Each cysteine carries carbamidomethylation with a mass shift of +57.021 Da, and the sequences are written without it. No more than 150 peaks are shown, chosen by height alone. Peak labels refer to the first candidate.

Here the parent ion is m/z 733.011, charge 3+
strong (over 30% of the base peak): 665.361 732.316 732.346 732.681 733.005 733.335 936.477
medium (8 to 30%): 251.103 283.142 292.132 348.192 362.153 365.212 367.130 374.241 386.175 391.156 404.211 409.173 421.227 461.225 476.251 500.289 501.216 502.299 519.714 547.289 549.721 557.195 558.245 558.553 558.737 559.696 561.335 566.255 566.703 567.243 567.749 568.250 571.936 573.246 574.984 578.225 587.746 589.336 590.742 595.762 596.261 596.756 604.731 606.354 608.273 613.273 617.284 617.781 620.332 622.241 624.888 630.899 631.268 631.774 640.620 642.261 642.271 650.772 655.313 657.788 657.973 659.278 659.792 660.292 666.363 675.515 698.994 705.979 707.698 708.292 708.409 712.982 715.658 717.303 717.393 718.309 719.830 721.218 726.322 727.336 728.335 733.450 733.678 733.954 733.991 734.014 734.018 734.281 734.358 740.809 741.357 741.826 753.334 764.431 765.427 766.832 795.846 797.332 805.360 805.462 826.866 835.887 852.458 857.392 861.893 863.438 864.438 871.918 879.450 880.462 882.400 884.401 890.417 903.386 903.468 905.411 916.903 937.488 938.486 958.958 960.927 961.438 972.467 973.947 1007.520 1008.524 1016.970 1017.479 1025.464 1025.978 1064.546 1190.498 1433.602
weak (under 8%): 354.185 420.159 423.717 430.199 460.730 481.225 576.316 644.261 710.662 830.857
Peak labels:
y3 +NIK	374.241
y4 +Q	502.299
y5 +Y	665.361
y6 +V	764.431
y7 +D	879.450
y8 +G	936.477
y9 +A	1007.520
y10 +G	1064.546
y12++ +ND[+23.9581]	659.278
y13++ +Y	740.809
y16+++ +QLQ	617.284
y18++ +SL	1025.464
b3 +FSL	348.192
b4 +Q	476.251
b5 +L	589.336
b6 +Q	717.393
b10	1190.498
b13 +AGD	1433.602
y12-NH3++	650.772
y14-H2O++	795.846
y16-NH3++	916.903
y18-NH3++	1016.970
b7-NH3	863.438
a5	561.335
parent-NH3+++	727.336
parent+++	733.005
y5 isotope	666.363
parent+++ isotope	733.335
y8 isotope	937.488
y8 2nd isotope	938.486
y9 isotope	1008.524
y18-NH3++ isotope	1017.479
Sequence: FSLQLQYNDGAGDVYQNIK, carrying an aluminium ion in place of three protons (+23.958 Da) at an undetermined site
Estimated confidence: very likely, 90%
Protein match: Beta-xylanase (Cthe_1838, A3DGI0)

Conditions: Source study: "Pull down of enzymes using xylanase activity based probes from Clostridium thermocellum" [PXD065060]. Species of origin: Acetivibrio thermocellus DSM 2360. Experimental condition: strain: DSM 2360; material: secretome; medium: MTC medium with cellobiose. Proteolytic enzyme: trypsin. Note that the instrument was timsTOF HT.